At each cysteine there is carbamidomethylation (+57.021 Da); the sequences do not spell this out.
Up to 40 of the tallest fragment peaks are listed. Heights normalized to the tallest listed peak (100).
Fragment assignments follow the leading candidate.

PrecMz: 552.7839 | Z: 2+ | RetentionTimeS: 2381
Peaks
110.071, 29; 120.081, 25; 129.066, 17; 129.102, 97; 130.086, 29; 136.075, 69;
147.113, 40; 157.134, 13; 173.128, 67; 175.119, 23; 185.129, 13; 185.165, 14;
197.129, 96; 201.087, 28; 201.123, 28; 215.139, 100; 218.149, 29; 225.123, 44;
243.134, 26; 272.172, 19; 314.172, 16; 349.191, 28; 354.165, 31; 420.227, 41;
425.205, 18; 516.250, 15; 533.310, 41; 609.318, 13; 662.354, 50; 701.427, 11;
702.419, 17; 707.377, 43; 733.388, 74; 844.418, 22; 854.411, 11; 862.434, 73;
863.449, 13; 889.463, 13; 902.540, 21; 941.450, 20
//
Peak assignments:
129.102 y1-H2O
130.086 y1-NH3
147.113 y1
157.134 internal LA-CO
185.129 internal LA
201.087 internal EA
201.123 y2-NH3
215.139 a2
218.149 y2
225.123 b2-H2O
243.134 b2
314.172 internal LEA
349.191 y3
354.165 b3-H2O
420.227 y4
425.205 b4-H2O
533.310 y5
662.354 y6
733.388 y7
844.418 y8-H2O
862.434 y8
Best hit: ELEAELAMAK
Certainty: confident, 99%
Modifications: none | Molecular formula: C47H81N11O17S | Precursor mass error: -0.0 ppm | Cleavages seen: 8 of 9 | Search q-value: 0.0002 | Observed mass: 1103.553 Da

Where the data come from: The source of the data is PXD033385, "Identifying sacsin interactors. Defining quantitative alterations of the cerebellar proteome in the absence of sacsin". Species in the dataset: Homo sapiens and Mus musculus. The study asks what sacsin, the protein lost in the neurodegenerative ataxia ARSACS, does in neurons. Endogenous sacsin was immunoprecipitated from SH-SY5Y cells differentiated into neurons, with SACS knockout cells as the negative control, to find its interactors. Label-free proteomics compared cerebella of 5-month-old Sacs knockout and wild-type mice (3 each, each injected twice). The sample: strain: C57BL/6; material: cerebellum; genotype: wild type; extract: whole tissue lysate (8 M urea); method: Orbitrap Exploris 480. Proteins were cut into peptides with trypsin. The data were collected using HCD fragmentation.